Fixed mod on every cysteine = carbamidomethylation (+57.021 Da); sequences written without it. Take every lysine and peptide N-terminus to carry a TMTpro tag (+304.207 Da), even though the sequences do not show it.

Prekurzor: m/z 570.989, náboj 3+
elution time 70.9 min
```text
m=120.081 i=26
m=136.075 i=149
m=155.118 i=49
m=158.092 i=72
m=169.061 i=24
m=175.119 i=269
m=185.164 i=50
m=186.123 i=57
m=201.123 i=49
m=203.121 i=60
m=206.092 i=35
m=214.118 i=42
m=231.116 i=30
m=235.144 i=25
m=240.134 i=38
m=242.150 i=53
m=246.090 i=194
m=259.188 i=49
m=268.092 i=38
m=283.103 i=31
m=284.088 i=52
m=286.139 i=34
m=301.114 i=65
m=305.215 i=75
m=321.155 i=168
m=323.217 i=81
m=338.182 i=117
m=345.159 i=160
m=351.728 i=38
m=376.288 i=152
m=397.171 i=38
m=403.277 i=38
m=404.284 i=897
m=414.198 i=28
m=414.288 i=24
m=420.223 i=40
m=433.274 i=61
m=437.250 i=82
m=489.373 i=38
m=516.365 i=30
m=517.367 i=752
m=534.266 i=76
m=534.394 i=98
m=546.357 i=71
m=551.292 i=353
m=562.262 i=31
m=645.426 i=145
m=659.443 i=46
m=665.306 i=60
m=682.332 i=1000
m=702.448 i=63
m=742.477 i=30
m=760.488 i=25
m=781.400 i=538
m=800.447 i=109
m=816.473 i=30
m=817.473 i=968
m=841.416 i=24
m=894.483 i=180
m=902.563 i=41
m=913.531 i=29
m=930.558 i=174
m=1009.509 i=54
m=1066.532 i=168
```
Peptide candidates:
- VLQGDLVMNVYR	99%
Modifications: only the fixed ones
Bond coverage: 11 of 11
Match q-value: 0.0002
From protein: Fatty acid synthase (FASN, P49327)
Location: 1496-1507
Peak identities: 136.075 imm Y; 158.092 y1-NH3; 175.119 y1; 186.123 int NV-CO; 203.121 int VM-CO; 214.118 int NV; 231.116 int VM; 242.150 int LQ; 246.090 int MN; 286.139 int GDL; 301.114 int QGD; 305.215 tag ion; 321.155 y2-NH3; 338.182 y2; 345.159 int VMN; 376.288 a1; 404.284 b1; 414.198 int LQGD; 420.223 y3-NH3; 437.250 y3; 489.373 a2; 517.367 b2; 534.266 y4-NH3; 551.292 y4; 645.426 b3; 665.306 y5-NH3; 682.332 y5; 702.448 b4; 781.400 y6; 800.447 b5-NH3; 817.473 b5; 894.483 y7; 902.563 a6; 913.531 b6-NH3; 930.558 b6; 1009.509 y8; 1066.532 y9

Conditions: Species of origin: Homo sapiens. Conditions of this sample: material: cells. Digestion enzyme: trypsin. Fragmentation was done with HCD.